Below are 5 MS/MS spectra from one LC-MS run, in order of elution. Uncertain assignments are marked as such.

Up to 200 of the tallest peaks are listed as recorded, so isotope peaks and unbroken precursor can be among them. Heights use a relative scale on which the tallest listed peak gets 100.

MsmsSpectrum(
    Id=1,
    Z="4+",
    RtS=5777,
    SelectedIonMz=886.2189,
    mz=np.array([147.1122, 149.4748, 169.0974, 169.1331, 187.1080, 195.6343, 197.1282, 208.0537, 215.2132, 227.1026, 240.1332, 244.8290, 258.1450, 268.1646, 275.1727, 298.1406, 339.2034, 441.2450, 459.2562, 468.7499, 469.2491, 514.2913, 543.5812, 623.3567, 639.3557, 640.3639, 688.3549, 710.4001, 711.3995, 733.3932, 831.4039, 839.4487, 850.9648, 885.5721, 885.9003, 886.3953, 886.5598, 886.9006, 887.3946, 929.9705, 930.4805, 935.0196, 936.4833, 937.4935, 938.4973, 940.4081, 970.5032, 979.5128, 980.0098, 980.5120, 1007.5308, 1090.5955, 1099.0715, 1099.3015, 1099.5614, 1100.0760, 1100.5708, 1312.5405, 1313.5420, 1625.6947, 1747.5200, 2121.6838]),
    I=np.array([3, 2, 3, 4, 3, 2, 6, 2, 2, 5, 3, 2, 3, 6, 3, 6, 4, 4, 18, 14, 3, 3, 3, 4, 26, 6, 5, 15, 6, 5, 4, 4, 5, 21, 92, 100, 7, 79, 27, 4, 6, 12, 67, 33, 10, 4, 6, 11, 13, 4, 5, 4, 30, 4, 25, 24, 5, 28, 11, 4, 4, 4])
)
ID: EEAPAPVEK[Carboxymethyl]PEPVVAKEVPAAPVAAAPEAPAPQAR
Conf.: 0.20
Lower-ranked matches: EEAPAPVEKPEPVVAK[Carboxymethyl]EVPAAPVAAAPEAPAPQAR [0.15]
The fragments leave the site open.
Fragment ions for the leading candidate: 169.0974 -> AP internal | 169.1331 -> PV-CO internal | 197.1282 -> PV internal | 227.1026 -> PE internal | 240.1332 -> APA internal | 258.1450 -> KE internal | 268.1646 -> APV internal | 298.1406 -> EAP internal | 339.2034 -> VPAA internal | 468.7499 -> y9^2 | 469.2491 -> y9^2 13C | 639.3557 -> y6 | 640.3639 -> y6 13C | 710.4001 -> y7 | 711.3995 -> y7 13C | 839.4487 -> y8 | 929.9705 -> b17^2 | 930.4805 -> b17^2 13C | 936.4833 -> y9 | 937.4935 -> y9 13C | 938.4973 -> y9 13C2 | 970.5032 -> b18-H2O^2 | 979.5128 -> b18^2 | 980.0098 -> b18^2 13C | 980.5120 -> b18^2 13C2 | 1007.5308 -> y10 | 1099.0715 -> b21^2

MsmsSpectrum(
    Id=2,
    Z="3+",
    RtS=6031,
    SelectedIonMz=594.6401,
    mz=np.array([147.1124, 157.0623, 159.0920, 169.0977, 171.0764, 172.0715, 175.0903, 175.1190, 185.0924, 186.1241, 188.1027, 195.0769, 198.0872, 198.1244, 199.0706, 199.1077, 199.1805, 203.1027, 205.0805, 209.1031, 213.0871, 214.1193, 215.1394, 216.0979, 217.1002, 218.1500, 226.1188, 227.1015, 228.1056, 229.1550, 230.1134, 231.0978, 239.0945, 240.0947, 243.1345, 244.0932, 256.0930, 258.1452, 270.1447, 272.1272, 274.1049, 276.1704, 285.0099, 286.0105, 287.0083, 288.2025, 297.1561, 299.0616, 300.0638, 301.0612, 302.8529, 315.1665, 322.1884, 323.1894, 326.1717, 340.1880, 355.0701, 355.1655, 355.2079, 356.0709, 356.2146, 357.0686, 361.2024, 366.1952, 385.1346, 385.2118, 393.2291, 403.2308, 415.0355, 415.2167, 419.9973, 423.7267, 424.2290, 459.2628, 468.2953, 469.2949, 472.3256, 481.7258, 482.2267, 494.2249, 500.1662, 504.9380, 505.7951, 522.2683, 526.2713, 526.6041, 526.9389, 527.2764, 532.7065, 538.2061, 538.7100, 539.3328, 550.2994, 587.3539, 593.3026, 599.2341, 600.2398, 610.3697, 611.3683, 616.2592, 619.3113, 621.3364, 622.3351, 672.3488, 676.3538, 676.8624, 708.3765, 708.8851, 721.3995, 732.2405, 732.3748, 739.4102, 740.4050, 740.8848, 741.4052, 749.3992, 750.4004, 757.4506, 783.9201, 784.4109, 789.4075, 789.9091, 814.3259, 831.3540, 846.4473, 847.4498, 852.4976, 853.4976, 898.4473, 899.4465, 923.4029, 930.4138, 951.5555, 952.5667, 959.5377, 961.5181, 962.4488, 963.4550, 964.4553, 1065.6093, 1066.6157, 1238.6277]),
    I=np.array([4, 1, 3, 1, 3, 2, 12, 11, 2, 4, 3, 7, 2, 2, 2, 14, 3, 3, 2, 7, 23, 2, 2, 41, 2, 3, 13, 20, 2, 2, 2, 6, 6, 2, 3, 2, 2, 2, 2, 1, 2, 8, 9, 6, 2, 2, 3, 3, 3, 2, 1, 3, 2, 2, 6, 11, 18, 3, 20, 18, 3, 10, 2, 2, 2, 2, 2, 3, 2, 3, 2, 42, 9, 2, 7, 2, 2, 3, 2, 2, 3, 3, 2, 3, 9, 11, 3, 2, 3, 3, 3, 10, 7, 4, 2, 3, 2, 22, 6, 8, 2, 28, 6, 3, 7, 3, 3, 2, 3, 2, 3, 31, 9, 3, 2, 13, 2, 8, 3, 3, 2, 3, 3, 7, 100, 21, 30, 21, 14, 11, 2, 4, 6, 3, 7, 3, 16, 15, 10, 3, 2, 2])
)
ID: TNVN[Deamidated]GTENVLEAAIHAK
Conf.: 0.90
Calculated mass: 1780.8955 Da; Bonds covered: 12 of 16; Protein match: UDP-glucose 4-epimerase (capE, Q6MME2); Species: Bdellovibrio bacteriovorus
Fragment ions: 147.1124 -> y1 | 188.1027 -> a2 | 198.0872 -> b2-H2O | 199.0706 -> b2-NH3 | 216.0979 -> b2 | 217.1002 -> b2 13C | 218.1500 -> y2 | 256.0930 -> N[Deamidated]GT-H2O internal | 274.1049 -> N[Deamidated]GT internal | 297.1561 -> b3-H2O | 315.1665 -> b3 | 322.1884 -> AIH internal | 355.2079 -> y3 | 356.2146 -> y3 13C | 361.2024 -> y7-H2O^2 | 385.2118 -> LEAA internal | 468.2953 -> y4 | 469.2949 -> y4 13C | 539.3328 -> y5 | 610.3697 -> y6 | 611.3683 -> y6 13C | 721.3995 -> y7-H2O | 739.4102 -> y7 | 783.9201 -> y15^2 | 814.3259 -> b8-NH3 | 831.3540 -> b8 | 852.4976 -> y8 | 853.4976 -> y8 13C | 930.4138 -> b9 | 951.5555 -> y9 | 952.5667 -> y9 13C | 1065.6093 -> y10 | 1066.6157 -> y10 13C

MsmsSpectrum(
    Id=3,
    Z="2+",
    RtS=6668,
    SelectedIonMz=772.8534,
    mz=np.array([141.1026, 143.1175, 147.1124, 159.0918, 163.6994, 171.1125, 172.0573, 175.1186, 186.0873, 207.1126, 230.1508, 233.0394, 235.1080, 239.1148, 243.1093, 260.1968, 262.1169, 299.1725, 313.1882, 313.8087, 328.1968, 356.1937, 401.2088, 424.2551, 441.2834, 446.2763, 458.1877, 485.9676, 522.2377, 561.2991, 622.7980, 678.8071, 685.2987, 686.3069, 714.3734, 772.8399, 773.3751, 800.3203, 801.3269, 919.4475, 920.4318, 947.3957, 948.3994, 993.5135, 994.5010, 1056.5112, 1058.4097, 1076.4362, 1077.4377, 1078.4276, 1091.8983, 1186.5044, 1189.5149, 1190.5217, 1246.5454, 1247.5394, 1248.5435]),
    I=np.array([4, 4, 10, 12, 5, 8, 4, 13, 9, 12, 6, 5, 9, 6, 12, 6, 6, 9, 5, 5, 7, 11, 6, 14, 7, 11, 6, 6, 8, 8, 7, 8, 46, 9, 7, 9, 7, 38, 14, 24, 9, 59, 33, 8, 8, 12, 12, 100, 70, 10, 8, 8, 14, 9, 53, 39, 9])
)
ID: no reliable match

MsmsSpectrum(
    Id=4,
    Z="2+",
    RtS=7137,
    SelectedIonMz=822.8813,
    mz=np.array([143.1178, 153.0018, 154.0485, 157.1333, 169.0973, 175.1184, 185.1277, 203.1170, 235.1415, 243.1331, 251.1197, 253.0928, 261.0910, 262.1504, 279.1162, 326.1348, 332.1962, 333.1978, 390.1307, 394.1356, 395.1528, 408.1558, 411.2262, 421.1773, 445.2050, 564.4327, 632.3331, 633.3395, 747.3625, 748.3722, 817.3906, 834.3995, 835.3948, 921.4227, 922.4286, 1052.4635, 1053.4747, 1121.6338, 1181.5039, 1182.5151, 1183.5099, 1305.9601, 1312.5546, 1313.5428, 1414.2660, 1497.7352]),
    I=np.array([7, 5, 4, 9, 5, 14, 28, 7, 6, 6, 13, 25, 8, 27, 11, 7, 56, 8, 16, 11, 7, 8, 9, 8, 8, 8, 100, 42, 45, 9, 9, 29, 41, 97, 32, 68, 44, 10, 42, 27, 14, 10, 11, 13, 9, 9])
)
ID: ALFMEMSSN[Deamidated]GIAESR as its M+1 isotope
Conf.: 0.60
Fragment ions: 157.1333 -> a2 | 175.1184 -> y1 | 185.1277 -> b2 | 251.1197 -> FM-CO internal | 261.0910 -> ME internal | 262.1504 -> y2 | 279.1162 -> FM internal | 332.1962 -> b3 | 333.1978 -> b3 13C | 408.1558 -> FME internal | 445.2050 -> y4-NH3 | 632.3331 -> y6 | 633.3395 -> y6 13C | 747.3625 -> y7 | 748.3722 -> y7 13C | 834.3995 -> y8 | 921.4227 -> y9 | 922.4286 -> y9 13C | 1052.4635 -> y10 | 1053.4747 -> y10 13C | 1181.5039 -> y11 | 1182.5151 -> y11 13C | 1183.5099 -> y11 13C2 | 1312.5546 -> y12

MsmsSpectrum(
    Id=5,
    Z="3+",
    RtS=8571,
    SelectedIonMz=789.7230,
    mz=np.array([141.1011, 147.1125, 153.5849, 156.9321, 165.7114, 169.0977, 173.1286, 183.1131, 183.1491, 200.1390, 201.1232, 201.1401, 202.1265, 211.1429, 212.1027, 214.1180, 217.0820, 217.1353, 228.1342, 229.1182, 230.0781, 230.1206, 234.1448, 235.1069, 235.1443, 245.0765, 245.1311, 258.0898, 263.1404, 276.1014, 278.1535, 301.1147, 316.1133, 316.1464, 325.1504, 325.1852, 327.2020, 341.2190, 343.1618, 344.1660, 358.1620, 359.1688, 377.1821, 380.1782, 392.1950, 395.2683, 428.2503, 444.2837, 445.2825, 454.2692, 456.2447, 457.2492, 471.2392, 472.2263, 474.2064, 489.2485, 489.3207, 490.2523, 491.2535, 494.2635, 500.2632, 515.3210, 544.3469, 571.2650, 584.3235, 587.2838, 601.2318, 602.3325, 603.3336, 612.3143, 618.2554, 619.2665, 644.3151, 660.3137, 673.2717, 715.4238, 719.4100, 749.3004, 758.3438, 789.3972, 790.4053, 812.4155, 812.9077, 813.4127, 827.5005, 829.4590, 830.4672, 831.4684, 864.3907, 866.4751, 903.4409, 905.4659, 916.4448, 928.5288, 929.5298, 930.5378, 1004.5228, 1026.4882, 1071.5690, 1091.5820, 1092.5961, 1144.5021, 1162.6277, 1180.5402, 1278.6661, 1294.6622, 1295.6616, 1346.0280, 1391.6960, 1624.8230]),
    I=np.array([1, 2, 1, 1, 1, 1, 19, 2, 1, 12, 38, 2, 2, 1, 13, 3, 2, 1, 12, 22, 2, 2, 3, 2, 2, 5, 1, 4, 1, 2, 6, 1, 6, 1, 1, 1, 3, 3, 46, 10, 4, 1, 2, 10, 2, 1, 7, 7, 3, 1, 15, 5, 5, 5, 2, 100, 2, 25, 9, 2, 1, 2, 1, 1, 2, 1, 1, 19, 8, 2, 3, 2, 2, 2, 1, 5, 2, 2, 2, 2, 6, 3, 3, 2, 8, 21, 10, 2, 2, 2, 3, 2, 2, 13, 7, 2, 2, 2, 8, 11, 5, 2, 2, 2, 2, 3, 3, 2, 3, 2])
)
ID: DINIMGSMLNDAYVNIIPNMK as its M+1 isotope
Conf.: 0.99
Calculated mass: 2365.1480 Da; Bonds covered: 15 of 20; Protein match: Chemotaxis protein (Bd0663, Q6MQ24); Species: Bdellovibrio bacteriovorus
Fragment ions: 147.1125 -> y1 | 183.1491 -> IP-CO internal | 200.1390 -> IN-CO internal | 201.1232 -> a2 | 201.1401 -> IN-CO internal 13C | 202.1265 -> a2 13C | 211.1429 -> IP internal | 212.1027 -> PN internal | 214.1180 -> VN internal | 228.1342 -> IN internal | 229.1182 -> b2 | 230.0781 -> ND internal | 230.1206 -> b2 13C | 235.1069 -> AY internal | 235.1443 -> YV-CO internal | 245.1311 -> y4^2 | 258.0898 -> MGS-H2O internal | 263.1404 -> YV internal | 276.1014 -> MGS internal | 278.1535 -> y2 | 301.1147 -> NDA internal | 325.1504 -> b3-H2O | 325.1852 -> IPN internal | 327.2020 -> VNI internal | 341.2190 -> INI internal | 343.1618 -> b3 | 344.1660 -> b3 13C | 377.1821 -> YVN internal | 392.1950 -> y3 | 428.2503 -> a4 | 456.2447 -> b4 | 457.2492 -> b4 13C | 471.2392 -> y4-H2O | 472.2263 -> y4-NH3 | 489.2485 -> y4 | 490.2523 -> y4 13C | 491.2535 -> y4 13C2 | 587.2838 -> b5 | 602.3325 -> y5 | 603.3336 -> y5 13C | 715.4238 -> y6 | 829.4590 -> y7 | 830.4672 -> y7 13C | 831.4684 -> y7 13C2 | 928.5288 -> y8 | 929.5298 -> y8 13C | 930.5378 -> y8 13C2 | 1091.5820 -> y9 | 1162.6277 -> y10 | 1391.6960 -> y12

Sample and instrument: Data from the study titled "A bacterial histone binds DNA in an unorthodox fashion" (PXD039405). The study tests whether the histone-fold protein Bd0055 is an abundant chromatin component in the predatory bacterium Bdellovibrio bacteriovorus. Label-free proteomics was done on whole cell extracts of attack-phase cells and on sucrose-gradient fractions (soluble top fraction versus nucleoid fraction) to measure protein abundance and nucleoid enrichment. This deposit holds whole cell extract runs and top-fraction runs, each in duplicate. The sample: organism: Bdellovibrio bacteriovorus; material: cells; extract: whole cell extract; method: Q Exactive, HCD, 120 min gradient. Proteins were proteolysed with trypsin. Acquired with HCD fragmentation.